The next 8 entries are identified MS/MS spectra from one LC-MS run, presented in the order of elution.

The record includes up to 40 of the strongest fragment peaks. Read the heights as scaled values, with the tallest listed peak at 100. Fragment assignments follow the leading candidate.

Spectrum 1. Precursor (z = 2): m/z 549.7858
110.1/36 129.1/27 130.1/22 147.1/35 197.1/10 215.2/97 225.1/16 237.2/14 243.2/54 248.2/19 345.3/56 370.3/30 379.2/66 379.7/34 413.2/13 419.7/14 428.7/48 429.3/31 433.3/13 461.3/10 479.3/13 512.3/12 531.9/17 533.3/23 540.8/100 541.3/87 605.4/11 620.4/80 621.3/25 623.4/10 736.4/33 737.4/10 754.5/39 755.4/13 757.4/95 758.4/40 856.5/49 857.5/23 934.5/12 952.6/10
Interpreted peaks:
147.1,y1
248.2,y2
345.3,y3
533.3,y5
620.4,y6
757.4,y7
379.2,y7^2+
856.5,y8
428.7,y8^2+
243.2,b2
479.3,b4
623.4,b6
754.5,b7
129.1,y1-H2O
370.3,y7-H2O^2+
419.7,y8-H2O^2+
225.1,b2-H2O
461.3,b4-H2O
605.4,b6-H2O
736.4,b7-H2O
934.5,b9-H2O
215.2,a2
952.6,b9 or y9-NH3
540.8,precursor-H2O^2+
110.1,Imm-H
621.3,y6 isotope
737.4,b7-H2O isotope
755.4,b7 isotope
758.4,y7 isotope
857.5,y8 isotope
Rank 1: EIVHSGMPTK - 99%
Error: +2.8 ppm | Intensity explained: 81% | Source protein: Thermosome (Nmar_1577, A9A5Z5) | Position in protein: 227-236

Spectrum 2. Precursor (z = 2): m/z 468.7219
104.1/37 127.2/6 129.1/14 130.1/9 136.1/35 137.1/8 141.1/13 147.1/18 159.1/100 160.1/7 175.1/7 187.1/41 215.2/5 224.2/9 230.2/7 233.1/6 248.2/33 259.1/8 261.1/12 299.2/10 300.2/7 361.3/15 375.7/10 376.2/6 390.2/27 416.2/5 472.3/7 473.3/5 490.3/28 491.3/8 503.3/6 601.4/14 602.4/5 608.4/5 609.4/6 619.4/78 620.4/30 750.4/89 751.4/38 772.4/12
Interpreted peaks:
147.1,y1
248.2,y2
361.3,y3
490.3,y4
619.4,y5
750.4,y6
375.7,y6^2+
187.1,b2
129.1,y1-H2O
230.2,y2-H2O
472.3,y4-H2O
601.4,y5-H2O
772.4,b7-H2O
159.1,a2
104.1,Imm-M
491.3,y4 isotope
620.4,y5 isotope
751.4,y6 isotope
Rank 1: DAMEEITK - 99%
Error: +2.4 ppm | Intensity explained: 74% | Source protein: Probable transaldolase (tal, A9A413) | Position in protein: 41-48

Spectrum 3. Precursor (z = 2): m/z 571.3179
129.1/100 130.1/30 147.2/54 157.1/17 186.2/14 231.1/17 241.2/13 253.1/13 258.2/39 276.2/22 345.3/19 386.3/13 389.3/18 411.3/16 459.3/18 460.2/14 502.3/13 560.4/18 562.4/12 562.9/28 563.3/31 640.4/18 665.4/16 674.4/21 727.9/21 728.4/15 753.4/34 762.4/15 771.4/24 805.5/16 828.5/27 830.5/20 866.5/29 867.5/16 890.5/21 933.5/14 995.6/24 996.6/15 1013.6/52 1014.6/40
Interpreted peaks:
147.2,y1
276.2,y2
389.3,y3
502.3,y4
665.4,y5
828.5,y6
1013.6,y8
186.2,b2
640.4,b5
753.4,b6
866.5,b7
995.6,b8
129.1,y1-H2O
258.2,y2-H2O
459.3,b4-H2O
562.4,precursor-H2O^2+
867.5,b7 isotope
1014.6,y8 isotope
Rank 1: KGQYYLLEK - 99%
Error: +2.9 ppm | Intensity explained: 57% | Source protein: IMP biosynthesis enzyme PurP domain protein (Nmar_0770, A9A5F5) | Position in protein: 127-135

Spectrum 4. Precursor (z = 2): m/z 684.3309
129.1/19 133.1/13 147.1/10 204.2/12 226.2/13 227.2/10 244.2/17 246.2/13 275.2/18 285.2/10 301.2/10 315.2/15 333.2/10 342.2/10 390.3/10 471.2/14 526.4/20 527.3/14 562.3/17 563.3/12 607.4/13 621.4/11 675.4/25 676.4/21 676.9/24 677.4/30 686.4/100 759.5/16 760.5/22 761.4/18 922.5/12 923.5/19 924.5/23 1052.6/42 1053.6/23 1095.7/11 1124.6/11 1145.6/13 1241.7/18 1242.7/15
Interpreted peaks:
147.1,y1
759.5,y7
922.5,y8
246.2,b2
333.2,b3
129.1,y1-H2O
315.2,b3-H2O
675.4,precursor-H2O^2+
Rank 1: MNSIYPVADETK - 90%
Error: +2.5 ppm | Intensity explained: 16% | Source protein: OBG-type G domain-containing protein (Nmar_0980, A9A3E4) | Position in protein: 324-335

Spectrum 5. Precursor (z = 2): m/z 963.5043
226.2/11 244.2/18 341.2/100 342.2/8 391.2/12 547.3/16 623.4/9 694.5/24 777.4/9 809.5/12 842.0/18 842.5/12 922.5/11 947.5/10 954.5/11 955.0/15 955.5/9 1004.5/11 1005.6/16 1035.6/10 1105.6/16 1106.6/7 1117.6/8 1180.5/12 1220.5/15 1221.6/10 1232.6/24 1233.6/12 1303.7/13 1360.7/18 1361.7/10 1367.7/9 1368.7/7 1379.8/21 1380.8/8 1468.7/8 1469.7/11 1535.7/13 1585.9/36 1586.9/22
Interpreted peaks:
244.2,y2
341.2,y3
623.4,y6
694.5,y7
809.5,y8
922.5,y9
1035.6,y10
1379.8,y13
1535.7,y15
391.2,b3
547.3,b5
1004.5,b9
1117.6,b10
1232.6,b11
1303.7,b12
1360.7,b13
1585.9,b15
842.0,b16^2+
226.2,y2-H2O
954.5,precursor-H2O^2+
1233.6,b11 isotope
1380.8,y13 isotope
1586.9,b15 isotope
Rank 1: KFDGVSQEIIDAGPKPPQ - 99%
Error: +2.4 ppm | Intensity explained: 70% | Source protein: Phosphoenolpyruvate carboxykinase (ATP) (pckA, A9A589) | Position in protein: 482-499

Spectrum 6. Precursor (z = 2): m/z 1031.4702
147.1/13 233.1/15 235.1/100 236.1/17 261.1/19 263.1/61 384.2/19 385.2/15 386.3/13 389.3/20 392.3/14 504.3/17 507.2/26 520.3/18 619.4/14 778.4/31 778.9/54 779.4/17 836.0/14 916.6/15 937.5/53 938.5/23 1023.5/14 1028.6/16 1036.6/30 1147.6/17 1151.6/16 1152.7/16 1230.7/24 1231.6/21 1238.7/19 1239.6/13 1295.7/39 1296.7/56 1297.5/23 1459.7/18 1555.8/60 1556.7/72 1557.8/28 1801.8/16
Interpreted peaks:
147.1,y1
389.3,y3
504.3,y4
937.5,y8
1036.6,y9
1151.6,y10
1238.7,y11
1295.7,y12
1555.8,y14
778.4,y14^2+
836.0,y15^2+
263.1,b2
392.3,b3
507.2,b4
1459.7,b13
235.1,a2
938.5,y8 isotope
1239.6,y11 isotope
1556.7,y14 isotope
Rank 1: YVEDPYGSDVGYNVDEIK - 99%
Error: +2.1 ppm | Intensity explained: 59% | Source protein: Uncharacterized protein (Nmar_0630, A9A397) | Position in protein: 630-647

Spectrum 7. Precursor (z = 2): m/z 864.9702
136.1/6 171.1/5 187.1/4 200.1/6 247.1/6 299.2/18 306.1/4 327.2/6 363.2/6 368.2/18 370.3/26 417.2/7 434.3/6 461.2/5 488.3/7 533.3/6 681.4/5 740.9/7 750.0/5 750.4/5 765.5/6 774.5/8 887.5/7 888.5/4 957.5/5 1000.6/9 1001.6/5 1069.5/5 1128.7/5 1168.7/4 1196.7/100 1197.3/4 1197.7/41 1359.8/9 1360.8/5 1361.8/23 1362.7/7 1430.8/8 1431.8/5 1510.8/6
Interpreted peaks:
774.5,y6
887.5,y7
1000.6,y8
1196.7,y10
1359.8,y11
1430.8,y12
171.1,b2
299.2,b3
370.3,b4
533.3,b5
136.1,Imm-Y
888.5,y7 isotope
1001.6,y8 isotope
1360.8,y11 isotope
1431.8,y12 isotope
Rank 1: AVQAYPVLIEVNEQR - 99%
Error: +3.0 ppm | Intensity explained: 52% | Source protein: Methionine aminopeptidase (map, A9A368) | Position in protein: 262-276

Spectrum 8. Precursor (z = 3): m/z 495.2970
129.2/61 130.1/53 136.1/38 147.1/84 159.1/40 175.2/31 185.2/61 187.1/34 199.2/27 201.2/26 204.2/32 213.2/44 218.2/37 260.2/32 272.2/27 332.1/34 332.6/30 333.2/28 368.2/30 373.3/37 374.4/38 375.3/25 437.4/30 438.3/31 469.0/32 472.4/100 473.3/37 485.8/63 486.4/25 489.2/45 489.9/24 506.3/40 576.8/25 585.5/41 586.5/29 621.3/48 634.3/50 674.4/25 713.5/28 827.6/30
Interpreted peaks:
147.1,y1
260.2,y2
373.3,y3
472.4,y4
585.5,y5
713.5,y6
827.6,y7
213.2,b2
129.2,y1-H2O
185.2,a2
473.3,y4 isotope
Rank 1: VLDESINQIVLIK - 99%
Error: +2.3 ppm | Intensity explained: 36% | Source protein: Putative snRNP Sm-like protein (Nmar_0221, A9A2Y9) | Position in protein: 9-21

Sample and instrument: Source organism: Nitrosopumilus maritimus SCM1. The sample: strain: SCM1; material: whole cells; medium: trace metal clean medium with 1 mM ammonia. The protease used was trypsin. Instrument for these spectra: Orbitrap Fusion. Low-resolution MS/MS; allow 0.5 m/z on fragment masses.